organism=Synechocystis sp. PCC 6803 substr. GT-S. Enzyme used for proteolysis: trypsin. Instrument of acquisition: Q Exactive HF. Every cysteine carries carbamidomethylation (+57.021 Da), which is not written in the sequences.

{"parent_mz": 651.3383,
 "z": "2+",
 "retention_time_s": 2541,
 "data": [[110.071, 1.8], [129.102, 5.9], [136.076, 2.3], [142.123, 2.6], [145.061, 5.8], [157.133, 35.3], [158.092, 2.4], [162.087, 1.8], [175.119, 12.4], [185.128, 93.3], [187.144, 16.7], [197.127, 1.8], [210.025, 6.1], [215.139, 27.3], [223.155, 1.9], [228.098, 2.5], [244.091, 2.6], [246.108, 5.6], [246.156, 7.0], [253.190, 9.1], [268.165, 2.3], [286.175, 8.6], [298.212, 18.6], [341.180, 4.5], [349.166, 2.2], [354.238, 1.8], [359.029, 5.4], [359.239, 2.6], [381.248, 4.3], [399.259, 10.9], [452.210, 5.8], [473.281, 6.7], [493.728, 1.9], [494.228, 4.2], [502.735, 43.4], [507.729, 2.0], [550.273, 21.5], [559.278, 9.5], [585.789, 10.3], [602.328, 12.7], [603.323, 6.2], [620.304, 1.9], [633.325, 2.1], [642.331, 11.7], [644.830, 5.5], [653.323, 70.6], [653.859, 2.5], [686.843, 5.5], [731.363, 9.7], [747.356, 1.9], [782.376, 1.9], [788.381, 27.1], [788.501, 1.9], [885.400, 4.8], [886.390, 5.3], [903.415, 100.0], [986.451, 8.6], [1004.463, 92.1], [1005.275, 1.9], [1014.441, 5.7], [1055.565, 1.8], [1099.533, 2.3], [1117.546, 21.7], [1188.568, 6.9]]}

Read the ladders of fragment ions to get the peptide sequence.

With m/z 651.3383 and charge 2+, the precursor has a neutral mass of 1300.662 Da.

Series: y; read from: C-terminus; start: water plus a proton (19.018):
y1 175.119: +156.101 = R
y2 246.156: +71.037 = A
y3 359.239: +113.083 = L/I
y4 473.281: +114.042 = N
y5 602.328: +129.047 = E
y6 731.363: +129.035 = E
y7 788.381: +57.018 = G
y8 903.415: +115.034 = perhaps D
y9 1004.463: +101.048 = T
y10 1117.546: +113.083 = L/I
Last y ion to whole peptide (MH+): 184.12 = a gap that may be A + L/I (this step gives no order)

Reading from the N-terminal end, the b series starts at a proton (1.007):
b2 185.128: +184.121 = a gap that may be A + L/I (this step gives no order)
b3 298.212: +113.084 = L/I
b4 399.259: +101.047 = T

Sequence with mass gaps: (184.121 Da)LT(115.034 Da)GEENLAR. L is written for L/I.

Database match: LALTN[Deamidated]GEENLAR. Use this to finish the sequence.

184.121 = LA (calculated 184.121)
115.034 = N[Deamidated] (calculated 115.027)
Peptide mass: 1300.662 Da (calculated).

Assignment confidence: firm, 99%
Fragment annotation:
m/z 175.119: y1
m/z 246.156: y2
m/z 359.239: y3
m/z 473.281: y4
m/z 602.328: y5
m/z 731.363: y6
m/z 788.381: y7
m/z 903.415: y8
m/z 452.210: y8^2+
m/z 1004.463: y9
m/z 502.735: y9^2+
m/z 1117.546: y10
m/z 559.278: y10^2+
m/z 185.128: b2
m/z 298.212: b3
m/z 399.259: b4
m/z 158.092: y1-NH3
m/z 885.400: y8-H2O
m/z 886.390: y8-NH3
m/z 986.451: y9-H2O
m/z 493.728: y9-H2O^2+
m/z 1099.533: y10-H2O
m/z 550.273: y10-H2O^2+
m/z 585.789: y11-H2O^2+
m/z 381.248: b4-H2O
m/z 157.133: a2
m/z 642.331: precursor-H2O^2+
m/z 187.144: LT-CO internal
m/z 197.127: LT-H2O internal
m/z 215.139: LT internal
m/z 244.091: EN internal
m/z 268.165: ALT-H2O internal
m/z 286.175: ALT internal